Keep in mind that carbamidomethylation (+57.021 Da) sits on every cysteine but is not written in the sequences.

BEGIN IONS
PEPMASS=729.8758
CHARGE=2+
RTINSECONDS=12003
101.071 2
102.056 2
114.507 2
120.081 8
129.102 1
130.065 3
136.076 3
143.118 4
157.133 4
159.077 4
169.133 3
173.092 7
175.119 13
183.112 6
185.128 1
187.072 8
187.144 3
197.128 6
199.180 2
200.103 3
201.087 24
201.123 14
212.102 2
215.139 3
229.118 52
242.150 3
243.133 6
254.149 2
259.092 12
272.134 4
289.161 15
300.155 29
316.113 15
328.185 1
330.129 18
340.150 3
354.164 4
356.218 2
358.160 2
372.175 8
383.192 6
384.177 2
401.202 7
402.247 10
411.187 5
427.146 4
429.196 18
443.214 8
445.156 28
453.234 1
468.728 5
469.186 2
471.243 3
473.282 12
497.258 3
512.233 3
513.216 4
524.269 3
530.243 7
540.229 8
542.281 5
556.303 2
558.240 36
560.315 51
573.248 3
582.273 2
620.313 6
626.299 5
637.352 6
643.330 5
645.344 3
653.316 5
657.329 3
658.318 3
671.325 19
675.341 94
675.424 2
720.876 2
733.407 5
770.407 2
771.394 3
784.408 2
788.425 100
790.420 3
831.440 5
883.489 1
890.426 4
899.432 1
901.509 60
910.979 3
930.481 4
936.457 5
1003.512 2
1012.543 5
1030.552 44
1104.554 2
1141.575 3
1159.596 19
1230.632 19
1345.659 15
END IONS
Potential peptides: {"IDAEELLDSAINR": 0.99}
Molecular formula: C61H103N17O24; Cleavages seen: 12 of 12; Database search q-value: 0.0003; Measured neutral mass: 1457.737 Da
Assignments: y1 175.119; y2 289.161; y3 402.247; y4 473.282; y5 560.315; y6 675.341; y7 788.425; y8 901.509; y9 1030.552; y10 1159.596; y11 1230.632; y12 1345.659; b2 229.118; b3 300.155; b4 429.196; b5 558.240; b6 671.325; b7 784.408; b8 899.432; y2-NH3 272.134; y6-H2O 657.329; y6-NH3 658.318; y7-H2O 770.407; y7-NH3 771.394; y9-H2O 1012.543; y10-H2O 1141.575; b4-H2O 411.187; b5-H2O 540.229; b6-H2O 653.316; a2 201.123; a4 401.202; a5 530.243; a6 643.330; p-H2O++ 720.876; internal AI-CO 157.133; internal SA 159.077; internal AE-CO 173.092; internal AI 185.128; internal DA 187.072; internal AE 201.087; internal EL-CO 215.139; internal EL 243.133; internal EE 259.092; internal DAE 316.113; internal AEE 330.129; internal EEL-H2O 354.164; internal ELL 356.218; internal EEL 372.175; internal AEEL 443.214; internal DAEE 445.156; internal ELLD 471.243; immonium E 102.056

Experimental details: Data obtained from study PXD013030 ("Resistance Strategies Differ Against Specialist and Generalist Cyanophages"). Experimental condition: organism: Synechococcus; treatment: cyanophage infection. Proteins were proteolysed with trypsin. Data were collected with HCD fragmentation on Q Exactive.